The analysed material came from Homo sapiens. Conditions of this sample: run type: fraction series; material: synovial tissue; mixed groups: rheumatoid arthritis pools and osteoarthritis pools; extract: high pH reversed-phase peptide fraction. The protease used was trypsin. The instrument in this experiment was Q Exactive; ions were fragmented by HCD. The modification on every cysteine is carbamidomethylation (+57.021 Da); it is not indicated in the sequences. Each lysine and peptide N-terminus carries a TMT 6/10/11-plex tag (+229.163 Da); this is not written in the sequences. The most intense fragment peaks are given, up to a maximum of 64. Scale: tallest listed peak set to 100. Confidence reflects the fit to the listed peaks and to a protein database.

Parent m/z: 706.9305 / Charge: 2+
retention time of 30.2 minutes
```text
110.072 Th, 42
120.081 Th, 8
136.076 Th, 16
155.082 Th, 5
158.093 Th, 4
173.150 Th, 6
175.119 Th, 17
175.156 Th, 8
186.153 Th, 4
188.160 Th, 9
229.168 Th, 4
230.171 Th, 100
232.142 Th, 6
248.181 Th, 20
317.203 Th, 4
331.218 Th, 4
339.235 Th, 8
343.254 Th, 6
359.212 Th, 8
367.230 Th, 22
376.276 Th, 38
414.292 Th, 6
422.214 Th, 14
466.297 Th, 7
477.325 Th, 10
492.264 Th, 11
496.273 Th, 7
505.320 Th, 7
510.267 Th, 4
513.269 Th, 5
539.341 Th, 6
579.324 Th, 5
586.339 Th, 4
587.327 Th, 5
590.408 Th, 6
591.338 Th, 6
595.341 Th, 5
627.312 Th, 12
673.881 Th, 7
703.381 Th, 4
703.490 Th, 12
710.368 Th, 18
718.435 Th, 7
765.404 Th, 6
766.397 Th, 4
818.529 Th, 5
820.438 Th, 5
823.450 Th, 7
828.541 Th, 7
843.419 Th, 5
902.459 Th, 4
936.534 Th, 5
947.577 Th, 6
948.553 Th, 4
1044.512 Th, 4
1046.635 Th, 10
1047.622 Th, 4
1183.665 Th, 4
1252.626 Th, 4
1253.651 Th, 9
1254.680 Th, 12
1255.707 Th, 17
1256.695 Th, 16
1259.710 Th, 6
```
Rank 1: HVEDLLTK
Reliability: very strong, 99%
Mass error: +1.7 ppm | Bond coverage: 7 of 7 | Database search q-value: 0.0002
Fragment ions: 230.17 = tag ion, 110.07 = imm(H), 376.28 = y1, 367.23 = b1, 710.37 = b4, 703.49 = y4, 477.33 = y2, 1046.64 = y7, 339.24 = a1, 466.30 = b2, 823.45 = b5, 590.41 = y3, 818.53 = y5, 595.34 = b3, 936.53 = b6